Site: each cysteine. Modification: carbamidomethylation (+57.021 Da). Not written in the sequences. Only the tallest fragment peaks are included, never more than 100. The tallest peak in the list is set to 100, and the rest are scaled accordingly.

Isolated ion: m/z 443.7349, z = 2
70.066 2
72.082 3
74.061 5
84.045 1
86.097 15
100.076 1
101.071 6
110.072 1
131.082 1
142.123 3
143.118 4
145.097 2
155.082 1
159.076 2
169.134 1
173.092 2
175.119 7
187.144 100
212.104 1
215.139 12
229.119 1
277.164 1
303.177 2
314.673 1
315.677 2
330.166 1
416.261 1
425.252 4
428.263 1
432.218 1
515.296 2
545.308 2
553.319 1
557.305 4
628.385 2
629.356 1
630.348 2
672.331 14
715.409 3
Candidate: TIDDPGLR [probable, 90%]
Modified residues: none | Precursor mass error: -0.4 ppm | Intensity explained: 76% | Bonds covered: 3 of 7 | Protein: Citrate synthase (gltA, Q0RUE9) | Protein positions: 156-163 | Stretches of unproven order: T1-I2, D4-L7
Peaks accounted for: 70.066: imm P, 74.061: a1, 86.097: imm L/I, 155.082: int PG, 175.119: y1, 187.144: a2, 215.139: b2, 229.119: int ID, 330.166: b3, 425.252: y4-NH3, 557.305: y5, 672.331: y6

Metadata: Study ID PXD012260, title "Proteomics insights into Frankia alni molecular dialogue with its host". The sample originates from Frankia alni ACN14a. Recorded for this sample: strain: ACN14a. enzyme=trypsin. What were the spectra measured on? Q Exactive.